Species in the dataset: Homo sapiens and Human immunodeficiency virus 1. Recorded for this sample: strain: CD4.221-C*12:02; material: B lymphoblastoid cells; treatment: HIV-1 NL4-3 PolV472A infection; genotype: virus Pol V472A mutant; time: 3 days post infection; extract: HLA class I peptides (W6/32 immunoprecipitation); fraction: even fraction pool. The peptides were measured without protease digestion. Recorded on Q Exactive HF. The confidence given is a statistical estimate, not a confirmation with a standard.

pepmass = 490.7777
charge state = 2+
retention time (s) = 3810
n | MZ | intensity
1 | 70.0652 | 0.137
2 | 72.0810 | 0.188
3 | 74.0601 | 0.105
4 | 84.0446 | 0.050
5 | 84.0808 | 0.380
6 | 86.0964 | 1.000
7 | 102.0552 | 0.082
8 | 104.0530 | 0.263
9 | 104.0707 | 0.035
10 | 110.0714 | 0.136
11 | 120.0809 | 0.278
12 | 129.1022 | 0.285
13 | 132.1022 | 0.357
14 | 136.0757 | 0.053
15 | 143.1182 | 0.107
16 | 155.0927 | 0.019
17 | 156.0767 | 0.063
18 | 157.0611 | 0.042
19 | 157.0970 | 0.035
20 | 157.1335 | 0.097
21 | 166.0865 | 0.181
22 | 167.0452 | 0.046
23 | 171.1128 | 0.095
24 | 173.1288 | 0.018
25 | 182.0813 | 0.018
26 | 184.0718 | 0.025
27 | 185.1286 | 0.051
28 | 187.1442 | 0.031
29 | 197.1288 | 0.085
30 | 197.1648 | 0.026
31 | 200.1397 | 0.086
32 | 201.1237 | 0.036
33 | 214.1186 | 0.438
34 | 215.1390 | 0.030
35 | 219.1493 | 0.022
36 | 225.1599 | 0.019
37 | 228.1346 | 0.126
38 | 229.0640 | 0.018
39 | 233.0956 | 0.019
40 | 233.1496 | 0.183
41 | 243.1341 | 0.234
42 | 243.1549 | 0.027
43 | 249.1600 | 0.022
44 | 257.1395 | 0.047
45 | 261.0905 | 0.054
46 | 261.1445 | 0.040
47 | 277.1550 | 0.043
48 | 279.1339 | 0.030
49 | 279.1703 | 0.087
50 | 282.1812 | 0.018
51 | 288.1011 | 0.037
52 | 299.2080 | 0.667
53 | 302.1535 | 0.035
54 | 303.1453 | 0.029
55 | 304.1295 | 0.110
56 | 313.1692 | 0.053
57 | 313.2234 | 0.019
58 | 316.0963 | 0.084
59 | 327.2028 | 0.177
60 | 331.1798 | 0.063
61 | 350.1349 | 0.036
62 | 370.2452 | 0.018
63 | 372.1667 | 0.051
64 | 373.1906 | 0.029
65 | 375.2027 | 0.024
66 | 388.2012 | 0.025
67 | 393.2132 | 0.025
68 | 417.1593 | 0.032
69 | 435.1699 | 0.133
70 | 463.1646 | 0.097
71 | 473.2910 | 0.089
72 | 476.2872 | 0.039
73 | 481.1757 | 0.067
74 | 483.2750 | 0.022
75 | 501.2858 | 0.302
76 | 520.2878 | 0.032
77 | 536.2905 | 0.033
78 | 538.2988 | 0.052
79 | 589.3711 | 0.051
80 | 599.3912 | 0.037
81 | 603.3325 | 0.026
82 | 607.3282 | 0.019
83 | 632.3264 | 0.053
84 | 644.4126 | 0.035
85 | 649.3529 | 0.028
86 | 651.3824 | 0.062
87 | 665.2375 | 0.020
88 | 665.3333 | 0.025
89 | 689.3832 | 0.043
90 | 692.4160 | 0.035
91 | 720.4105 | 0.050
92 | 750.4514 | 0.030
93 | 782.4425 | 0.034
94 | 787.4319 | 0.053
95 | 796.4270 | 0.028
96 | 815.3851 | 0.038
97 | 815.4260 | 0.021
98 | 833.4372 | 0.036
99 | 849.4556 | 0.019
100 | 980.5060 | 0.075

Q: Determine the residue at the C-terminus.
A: Leucine or isoleucine, written L/I.

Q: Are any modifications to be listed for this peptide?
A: No modifications to list.

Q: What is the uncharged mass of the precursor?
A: 979.541 Da; that is (m/z − 1.00728) times 2.

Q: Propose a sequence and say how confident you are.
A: LAKYLMEL [very strong]

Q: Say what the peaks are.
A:
84.0446  E-H2O immonium
84.0808  K-NH3 immonium
86.0964  L/I immonium
102.0552  E immonium
104.0530  M immonium
132.1022  y_1
136.0757  Y immonium
157.1335  a_2
185.1286  b_2
243.1341  y_2-H2O
261.1445  y_2
313.2234  b_3
476.2872  b_4
536.2905  int. KYLM
589.3711  b_5
692.4160  a_6
720.4105  b_6
796.4270  y_6
849.4556  b_7

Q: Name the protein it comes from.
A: G2/mitotic-specific cyclin-B1 (CCNB1, P14635, Homo sapiens), residues 322 to 329; it is shared, with other genes numbering 1.